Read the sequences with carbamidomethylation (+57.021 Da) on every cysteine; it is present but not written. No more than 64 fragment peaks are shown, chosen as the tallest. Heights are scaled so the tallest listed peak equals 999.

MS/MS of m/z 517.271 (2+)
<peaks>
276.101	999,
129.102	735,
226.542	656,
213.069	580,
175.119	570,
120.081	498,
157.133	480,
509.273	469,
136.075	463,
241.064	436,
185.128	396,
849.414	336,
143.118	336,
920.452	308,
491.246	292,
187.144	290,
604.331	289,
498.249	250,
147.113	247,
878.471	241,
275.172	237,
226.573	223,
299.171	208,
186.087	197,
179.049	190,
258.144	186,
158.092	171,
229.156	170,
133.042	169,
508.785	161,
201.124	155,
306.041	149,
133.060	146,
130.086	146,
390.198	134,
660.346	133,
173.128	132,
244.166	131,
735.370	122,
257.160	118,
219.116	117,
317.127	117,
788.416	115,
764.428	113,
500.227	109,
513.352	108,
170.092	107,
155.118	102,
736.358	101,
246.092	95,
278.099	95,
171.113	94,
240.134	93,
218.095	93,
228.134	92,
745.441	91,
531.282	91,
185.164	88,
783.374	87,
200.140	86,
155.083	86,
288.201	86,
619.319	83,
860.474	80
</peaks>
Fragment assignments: {"y1-H2O": 129.10, "a2": 157.13, "b2": 185.13, "y7": 849.41, "y8": 920.45, "y4": 491.25, "y5": 604.33, "y1": 147.11, "y2": 275.17, "b3": 299.17, "y2-NH3": 258.14, "y1-NH3": 130.09, "y3": 390.20, "y6": 735.37, "y2-H2O": 257.16, "int. ANM": 317.13}
Candidate sequences:
  IANMITDQK, 99%
Share of listed intensity explained: 30%; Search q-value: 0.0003; Protein: ABC transporter permease (CBS1_02375, A0ABX5QQS1); Protein's organism: Fervidobacterium changbaicum; Cleavage: one end was not made by the enzyme; Residues the ladder does not order: none

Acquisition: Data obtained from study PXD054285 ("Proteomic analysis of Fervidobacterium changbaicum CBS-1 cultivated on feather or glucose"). The sample derives from Fervidobacterium changbaicum. Sample conditions: strain: CBS-1; genome: CP026721. The proteins had been digested by trypsin. Which instrument? Orbitrap Exploris 480.